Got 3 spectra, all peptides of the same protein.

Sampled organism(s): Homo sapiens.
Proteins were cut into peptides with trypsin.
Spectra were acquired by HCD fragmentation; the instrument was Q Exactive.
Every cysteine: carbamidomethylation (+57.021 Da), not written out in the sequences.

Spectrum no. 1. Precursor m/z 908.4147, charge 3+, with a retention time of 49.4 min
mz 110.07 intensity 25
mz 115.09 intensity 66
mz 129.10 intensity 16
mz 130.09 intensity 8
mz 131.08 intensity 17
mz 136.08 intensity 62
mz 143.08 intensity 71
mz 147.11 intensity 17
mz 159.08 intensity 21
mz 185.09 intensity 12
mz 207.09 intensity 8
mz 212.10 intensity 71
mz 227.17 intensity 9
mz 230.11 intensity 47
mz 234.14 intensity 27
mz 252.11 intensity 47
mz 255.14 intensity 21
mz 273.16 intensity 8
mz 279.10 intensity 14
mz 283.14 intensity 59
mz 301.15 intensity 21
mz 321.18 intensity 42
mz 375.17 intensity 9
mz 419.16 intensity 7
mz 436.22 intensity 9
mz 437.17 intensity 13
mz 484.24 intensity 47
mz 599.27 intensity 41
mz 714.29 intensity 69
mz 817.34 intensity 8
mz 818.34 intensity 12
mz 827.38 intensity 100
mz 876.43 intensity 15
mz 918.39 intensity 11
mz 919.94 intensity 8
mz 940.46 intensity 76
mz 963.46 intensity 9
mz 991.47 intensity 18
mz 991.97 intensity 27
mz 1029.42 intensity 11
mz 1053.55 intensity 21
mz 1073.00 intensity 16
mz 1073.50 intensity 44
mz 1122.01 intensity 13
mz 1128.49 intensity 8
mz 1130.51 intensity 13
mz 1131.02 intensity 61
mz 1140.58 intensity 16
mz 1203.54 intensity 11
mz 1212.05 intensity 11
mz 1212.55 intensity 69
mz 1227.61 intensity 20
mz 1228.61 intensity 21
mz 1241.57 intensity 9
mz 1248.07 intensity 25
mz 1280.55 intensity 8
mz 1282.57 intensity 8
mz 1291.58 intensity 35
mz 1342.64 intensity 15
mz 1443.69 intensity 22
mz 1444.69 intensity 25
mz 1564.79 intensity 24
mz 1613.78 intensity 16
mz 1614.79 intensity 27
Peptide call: AASAYDYGSSHGLTDSSLLLDDYSSK
Assignment confidence: almost certain
Runners-up: nothing close
Fragment matches: 147.11 is y1, 234.14 is y2, 321.18 is y3, 484.24 is y4, 599.27 is y5, 714.29 is y6, 827.38 is y7, 940.46 is y8, 1053.55 is y9, 1140.58 is y10, 1227.61 is y11, 1342.64 is y12, 1443.69 is y13, 1613.78 is y15, 991.47 is y19^2, 1073.00 is y20^2, 1130.51 is y21^2, 1212.05 is y22^2, 143.08 is b2, 230.11 is b3, 301.15 is b4, 1280.55 is b13, 129.10 is y1-H2O, 130.09 is y1-NH3, 1122.01 is y21-NH3^2, 1203.54 is y22-NH3^2, 1282.57 is y24-NH3^2, 212.10 is b3-H2O, 283.14 is b4-H2O, 115.09 is a2, 273.16 is a4, 131.08 is int AS-CO, 159.08 is int AS, 227.17 is int LL, 279.10 is int YD, 437.17 is int SAYD, 110.07 is immonium H, 136.08 is immonium Y, 991.97 is y19^2 isotope, 1228.61 is y11 isotope, 1444.69 is y13 isotope, 1614.79 is y15 isotope

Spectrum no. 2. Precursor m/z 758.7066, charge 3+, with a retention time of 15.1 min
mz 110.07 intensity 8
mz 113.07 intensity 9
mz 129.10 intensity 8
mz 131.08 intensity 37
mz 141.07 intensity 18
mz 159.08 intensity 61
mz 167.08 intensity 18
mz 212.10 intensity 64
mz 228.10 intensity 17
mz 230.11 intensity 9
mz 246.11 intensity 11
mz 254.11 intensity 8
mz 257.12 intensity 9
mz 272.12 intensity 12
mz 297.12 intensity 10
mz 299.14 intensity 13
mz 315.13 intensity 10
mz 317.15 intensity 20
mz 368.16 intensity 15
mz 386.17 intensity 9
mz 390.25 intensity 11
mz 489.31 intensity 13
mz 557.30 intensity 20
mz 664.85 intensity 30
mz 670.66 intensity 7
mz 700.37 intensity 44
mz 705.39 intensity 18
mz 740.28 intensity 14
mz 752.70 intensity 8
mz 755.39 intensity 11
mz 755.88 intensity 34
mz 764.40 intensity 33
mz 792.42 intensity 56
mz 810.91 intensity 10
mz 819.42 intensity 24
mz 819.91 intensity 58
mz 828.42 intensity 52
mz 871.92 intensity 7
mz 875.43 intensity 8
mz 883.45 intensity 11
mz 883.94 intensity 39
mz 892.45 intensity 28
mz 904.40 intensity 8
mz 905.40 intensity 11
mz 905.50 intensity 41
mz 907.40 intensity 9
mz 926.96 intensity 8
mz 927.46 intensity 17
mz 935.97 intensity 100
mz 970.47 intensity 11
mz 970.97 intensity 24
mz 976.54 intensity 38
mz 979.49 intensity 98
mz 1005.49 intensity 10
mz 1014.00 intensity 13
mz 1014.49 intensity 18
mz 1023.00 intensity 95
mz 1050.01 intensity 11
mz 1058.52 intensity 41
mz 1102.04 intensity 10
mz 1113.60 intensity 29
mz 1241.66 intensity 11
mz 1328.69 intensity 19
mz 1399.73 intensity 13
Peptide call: ASASSSQQQASQHALSSEVSRK
Assignment confidence: almost certain
Runners-up: nothing close
Fragment matches: 390.25 is y3, 489.31 is y4, 705.39 is y6, 792.42 is y7, 905.50 is y8, 976.54 is y9, 1113.60 is y10, 557.30 is y10^2, 1241.66 is y11, 1328.69 is y12, 664.85 is y12^2, 1399.73 is y13, 700.37 is y13^2, 764.40 is y14^2, 828.42 is y15^2, 892.45 is y16^2, 935.97 is y17^2, 979.49 is y18^2, 1023.00 is y19^2, 1058.52 is y20^2, 1102.04 is y21^2, 159.08 is b2, 230.11 is b3, 317.15 is b4, 129.10 is y1-H2O, 755.39 is y14-H2O^2, 755.88 is y14-NH3^2, 819.42 is y15-H2O^2, 819.91 is y15-NH3^2, 883.45 is y16-H2O^2, 883.94 is y16-NH3^2, 926.96 is y17-H2O^2, 927.46 is y17-NH3^2, 970.47 is y18-H2O^2, 970.97 is y18-NH3^2, 1014.00 is y19-H2O^2, 1014.49 is y19-NH3^2, 1050.01 is y20-NH3^2, 141.07 is b2-H2O, 212.10 is b3-H2O, 299.14 is b4-H2O, 386.17 is b5-H2O, 131.08 is a2, 752.70 is parent-H2O^3, 228.10 is int SAS-H2O, 246.11 is int SAS, 257.12 is int QQ, 110.07 is immonium H

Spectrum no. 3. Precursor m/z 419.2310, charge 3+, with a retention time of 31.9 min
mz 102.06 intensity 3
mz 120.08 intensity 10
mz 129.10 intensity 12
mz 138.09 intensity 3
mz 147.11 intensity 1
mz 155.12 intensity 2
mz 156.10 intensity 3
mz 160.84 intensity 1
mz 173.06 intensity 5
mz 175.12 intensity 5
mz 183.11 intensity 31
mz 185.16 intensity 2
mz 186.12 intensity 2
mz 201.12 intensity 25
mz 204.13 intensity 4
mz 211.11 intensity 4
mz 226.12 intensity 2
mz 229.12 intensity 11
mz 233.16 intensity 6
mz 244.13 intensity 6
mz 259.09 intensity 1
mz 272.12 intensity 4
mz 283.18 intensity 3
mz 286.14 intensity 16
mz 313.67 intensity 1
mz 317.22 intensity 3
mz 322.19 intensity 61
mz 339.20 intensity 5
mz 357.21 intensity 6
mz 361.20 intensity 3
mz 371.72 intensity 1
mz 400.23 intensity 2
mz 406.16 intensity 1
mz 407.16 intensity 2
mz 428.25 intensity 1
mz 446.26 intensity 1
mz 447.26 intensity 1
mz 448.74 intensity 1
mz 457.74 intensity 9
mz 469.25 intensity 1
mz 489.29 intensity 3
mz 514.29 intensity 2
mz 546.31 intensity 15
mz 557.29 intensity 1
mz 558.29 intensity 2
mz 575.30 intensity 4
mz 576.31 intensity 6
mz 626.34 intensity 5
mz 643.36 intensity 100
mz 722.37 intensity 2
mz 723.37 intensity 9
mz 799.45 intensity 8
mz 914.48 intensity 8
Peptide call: EVIDGVPGKWR
Assignment confidence: almost certain
Runners-up: nothing close
Fragment matches: 175.12 is y1, 361.20 is y2, 489.29 is y3, 546.31 is y4, 643.36 is y5, 322.19 is y5^2, 371.72 is y6^2, 799.45 is y7, 400.23 is y7^2, 914.48 is y8, 457.74 is y8^2, 514.29 is y9^2, 229.12 is b2, 626.34 is y5-NH3, 313.67 is y5-NH3^2, 448.74 is y8-H2O^2, 211.11 is b2-H2O, 102.06 is a1, 201.12 is a2, 173.06 is int DG, 186.12 is int GK, 272.12 is int DGV, 283.18 is int PGK, 286.14 is int IDG, 469.25 is int PGKW
Apparently also in the isolation window: LFEELGK/2 at m/z 418.23, with 147.11 is y1, 204.13 is y2, 317.22 is y3, 446.26 is y4, 575.30 is y5, 722.37 is y6

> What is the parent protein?
Myomesin-1 (MYOM1, P52179).